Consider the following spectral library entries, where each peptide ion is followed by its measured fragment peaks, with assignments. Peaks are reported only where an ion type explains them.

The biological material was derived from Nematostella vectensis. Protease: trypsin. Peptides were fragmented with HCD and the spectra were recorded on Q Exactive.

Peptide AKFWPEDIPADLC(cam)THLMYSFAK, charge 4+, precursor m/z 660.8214
200.14 31 [b2]; 201.12 15 [y2-NH3]; 218.15 15 [y2]; 227.10 4 [int. PE]; 284.12 33 [int. PAD]; 334.15 11 [int. FW];
342.13 40 [int. PED]; 397.21 7 [int. DIPA]; 437.71 7 [b7(2+)]; 452.25 9 [y4]; 455.21 10 [int. PEDI]; 462.25 7 [int. KFW];
490.24 14 [y8-NH3(2+)]; 528.21 8 [int. WPED]; 533.29 23 [b4]; 551.93 61 [y14(3+)]; 615.31 12 [y5]; 629.29 8 [y10(2+)];
685.83 15 [y11(2+)]; 743.35 25 [y12(2+)]; 746.36 17 [y6]; 778.87 34 [y13(2+)]; 779.36 36 [y13(2+) isotope]; 827.39 100 [y14(2+)];
859.43 17 [y7]; 874.41 71 [b7]; 969.49 4 [b8-H2O]; 987.49 18 [b8]; 996.49 17 [y8]; 1097.55 16 [y9];
1257.58 11 [y10]
Reliability: almost certain, 99%

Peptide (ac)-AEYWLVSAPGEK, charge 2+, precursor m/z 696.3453
102.06 21 [immonium E]; 114.05 28 [b1]; 129.10 30 [y1-H2O]; 130.09 16 [y1-NH3]; 136.08 91 [immonium Y]; 147.11 25 [y1];
159.09 33 [immonium W]; 226.12 10 [int. APG]; 243.10 68 [b2]; 284.12 16 [int. PGE]; 378.16 22 [a3]; 406.16 80 [b3];
430.23 100 [y4]; 501.27 30 [y5]; 588.30 46 [y6]; 592.24 44 [b4]; 687.37 48 [y7]; 800.45 48 [y8]
Reliability: almost certain, 99%

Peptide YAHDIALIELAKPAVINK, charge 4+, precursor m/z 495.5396
147.11 37 [y1]; 244.13 19 [y2-NH3]; 261.16 43 [y2]; 268.17 31 [int. PAV]; 300.15 14 [int. DIA]; 356.22 13 [int. LIE];
372.17 12 [b3]; 374.24 24 [y3]; 381.25 13 [int. PAVI]; 437.21 12 [int. AHDI]; 477.31 27 [y9(2+)]; 487.19 43 [b4];
532.83 19 [y10-H2O(2+)]; 541.83 51 [y10(2+)]; 572.28 11 [a5]; 598.38 25 [y11(2+)]; 600.28 31 [b5]; 641.40 100 [y6];
671.31 94 [b6]; 769.49 16 [y7]; 784.40 62 [b7]; 840.53 22 [y8]
Reliability: almost certain, 99%

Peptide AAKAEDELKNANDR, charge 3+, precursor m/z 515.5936
115.09 40 [a2]; 143.08 28 [b2]; 175.12 54 [y1]; 350.67 13 [y6-NH3(2+)]; 359.19 44 [y6(2+)]; 404.19 19 [y3];
415.73 23 [y7(2+)]; 468.24 46 [y12(3+)]; 471.25 17 [y8-H2O(2+)]; 475.23 33 [y4]; 491.91 26 [y13(3+)]; 509.92 28 [p-NH3(3+)];
589.27 100 [y5]; 602.28 21 [y10(2+)]; 629.30 19 [y11-NH3(2+)]; 637.80 93 [y11(2+)]; 700.34 21 [y6-NH3]; 701.85 45 [y12(2+)];
715.33 13 [b7]; 717.37 65 [y6]; 828.41 17 [b8]; 830.44 13 [y7]
Reliability: almost certain, 99%

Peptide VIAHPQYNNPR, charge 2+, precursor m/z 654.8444
110.07 60 [immonium H]; 175.12 7 [y1]; 181.11 17 [int. AH-CO]; 185.16 14 [a2]; 209.10 20 [int. AH]; 213.16 12 [b2];
255.14 4 [y2-NH3]; 272.17 6 [y2]; 284.20 3 [b3]; 322.19 4 [int. IAH]; 393.26 25 [a4]; 421.26 22 [b4];
444.72 16 [y7(2+)]; 513.25 18 [y8(2+)]; 548.77 10 [y9(2+)]; 605.31 4 [y10(2+)]; 646.34 3 [p-NH3(2+)]; 663.32 4 [y5];
791.38 4 [y6]; 888.43 100 [y7]; 1025.49 6 [y8]; 1037.51 3 [b9]; 1096.52 8 [y9]
Reliability: almost certain, 99%